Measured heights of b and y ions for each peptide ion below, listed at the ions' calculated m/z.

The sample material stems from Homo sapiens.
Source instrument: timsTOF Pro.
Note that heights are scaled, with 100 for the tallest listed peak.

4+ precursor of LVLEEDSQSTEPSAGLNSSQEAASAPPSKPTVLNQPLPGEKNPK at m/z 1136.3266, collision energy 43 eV
213.1598,72 b2 | 326.2438,97 b3 | 385.2138,30 y7²⁺ | 455.2864,41 b4 | 486.3035,59 y4 | 490.2822,67 y9²⁺
584.3290,45 b5 | 611.3329,81 y11²⁺ | 699.3560,100 b6 | 769.4203,33 y7 | 786.3880,28 b7 | 914.4465,59 b8
979.5571,37 y9 | 1001.4786,44 b9 | 1021.0757,79 y19²⁺ | 1056.5942,17 y20²⁺ | 1100.1102,44 y21²⁺ | 1102.5262,30 b10
1107.6157,28 y10 | 1135.6288,40 y22²⁺ | 1221.6586,17 y11 | 1231.5688,92 b11 | 1343.2140,12 y26²⁺ | 1386.7300,22 y27²⁺
1443.7515,42 y28²⁺ | 1631.9115,25 y15

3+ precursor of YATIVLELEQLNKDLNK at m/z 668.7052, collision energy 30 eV
235.1077,100 b2 | 336.1554,41 b3 | 374.2398,59 y3 | 449.2395,64 b4 | 617.3617,29 y5 | 728.9039,89 y12²⁺
731.4046,8 y6 | 778.4381,67 y13²⁺ | 834.9802,73 y14²⁺ | 844.4887,36 y7 | 885.5040,87 y15²⁺ | 921.0226,52 y16²⁺
1032.5612,47 b9

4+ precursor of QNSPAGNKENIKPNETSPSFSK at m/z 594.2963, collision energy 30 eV
283.1526,45 y5²⁺ | 330.1408,30 b3 | 381.2133,46 y3 | 427.1936,36 b4 | 468.2453,45 y4 | 520.7414,66 b10²⁺
547.2617,65 y10²⁺ | 555.2521,24 b6 | 565.2980,100 y5 | 611.3091,37 y11²⁺ | 652.3301,18 y6 | 689.8573,37 b13²⁺
724.8726,46 y13²⁺ | 753.3777,31 y7 | 789.3939,71 y14²⁺ | 853.4414,28 y15²⁺ | 882.4203,27 y8 | 938.9736,28 y17²⁺
996.4633,39 y9 | 997.4823,24 b19²⁺ | 1093.5160,60 y10

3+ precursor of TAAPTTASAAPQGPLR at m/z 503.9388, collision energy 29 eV
334.1979,81 y6²⁺ | 385.2558,80 y3 | 442.2296,88 b5 | 543.2773,88 b6 | 570.3358,29 y5 | 614.3144,88 b7
667.3886,100 y6 | 738.4257,97 y7 | 896.4948,35 y9

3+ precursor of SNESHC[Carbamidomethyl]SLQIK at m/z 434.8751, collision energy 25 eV
443.2342,48 y7²⁺ | 486.7502,61 y8²⁺ | 501.3395,52 y4 | 551.2715,85 y9²⁺ | 578.7562,34 b10²⁺ | 588.3715,78 y5
715.2464,22 b6 | 748.4022,100 y6 | 885.4611,41 y7

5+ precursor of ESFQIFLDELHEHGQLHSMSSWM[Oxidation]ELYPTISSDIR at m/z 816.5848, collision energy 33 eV
288.2030,38 y2 | 364.1503,68 b3 | 444.7429,66 y8²⁺ | 490.2620,58 y4 | 492.2089,72 b4 | 577.2940,78 y5
690.3781,75 y6 | 791.4258,41 y7 | 813.3834,100 b13²⁺ | 888.4785,72 y8 | 1009.9636,8 y17²⁺ | 1078.4930,29 y18²⁺

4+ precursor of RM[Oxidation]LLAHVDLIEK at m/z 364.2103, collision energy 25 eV
276.1554,100 y2 | 304.1438,93 b2 | 389.2395,59 y3 | 502.3235,92 y4 | 601.3490,50 b5 | 617.3505,87 y5
649.3629,21 y11²⁺

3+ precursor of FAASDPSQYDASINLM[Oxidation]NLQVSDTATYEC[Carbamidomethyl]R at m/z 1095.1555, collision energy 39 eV
335.1496,19 y2 | 377.1819,39 b4 | 464.1922,51 y3 | 492.2089,68 b5 | 601.2614,51 y10²⁺ | 627.2555,49 y4
665.2906,76 y11²⁺ | 728.3032,46 y5 | 799.3403,37 y6 | 804.3522,48 b8 | 852.3718,38 y14²⁺ | 900.3880,71 y7
965.9353,64 y16²⁺ | 967.4156,33 b9 | 1015.4149,15 y8 | 1022.4774,31 y17²⁺ | 1082.4425,34 b10 | 1102.4470,46 y9
1153.4796,100 b11 | 1201.5154,24 y10 | 1329.5740,16 y11 | 1353.5957,47 b13 | 1467.6387,25 b14

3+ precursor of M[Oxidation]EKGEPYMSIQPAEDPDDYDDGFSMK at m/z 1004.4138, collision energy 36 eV
365.1853,59 y3 | 405.1802,45 b3 | 535.2201,68 b9²⁺ | 569.2752,54 y5 | 591.2443,50 b5 | 645.2532,57 y11²⁺
655.7914,38 b11²⁺ | 684.3021,49 y6 | 739.8364,29 b13²⁺ | 799.3291,25 y7 | 804.3577,63 b14²⁺ | 851.3329,100 y15²⁺
851.3604,51 b7 | 861.8711,71 b15²⁺ | 915.3622,33 y16²⁺ | 962.3924,34 y8 | 967.9109,47 b17²⁺ | 982.4009,44 b8
1015.4202,65 y18²⁺ | 1025.4244,56 b18²⁺ | 1069.4329,39 b9 | 1077.4193,20 y9 | 1080.9404,57 y19²⁺ | 1106.9561,61 b19²⁺
1182.5170,59 b10 | 1289.4990,17 y11 | 1310.5756,26 b11 | 1324.0280,48 b23²⁺ | 1404.5260,15 y12 | 1533.5686,22 y13
1607.7080,28 b14

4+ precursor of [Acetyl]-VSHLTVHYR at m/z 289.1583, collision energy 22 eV
238.1242,100 y3²⁺ | 338.1823,78 y2 | 366.1772,71 b3 | 475.2412,64 y3

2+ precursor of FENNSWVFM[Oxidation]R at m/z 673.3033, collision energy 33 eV
277.1183,73 b2 | 322.1544,100 y2 | 391.1612,85 b3 | 469.2228,81 y3 | 505.2041,49 b4 | 568.2912,77 y4
592.2361,19 b5 | 754.3705,67 y5 | 778.3155,27 b6 | 841.4025,63 y6 | 877.3839,33 b7 | 955.4454,39 y7
1024.4523,35 b8 | 1069.4884,55 y8

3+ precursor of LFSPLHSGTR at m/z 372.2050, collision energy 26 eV
276.1666,37 y2 | 279.1432,100 y5²⁺ | 333.1881,53 y3 | 335.6852,64 y6²⁺ | 384.2116,89 y7²⁺ | 420.2201,22 y4
420.2242,52 b8²⁺ | 557.2791,69 y5 | 670.3631,43 y6 | 767.4159,44 y7 | 854.4479,14 y8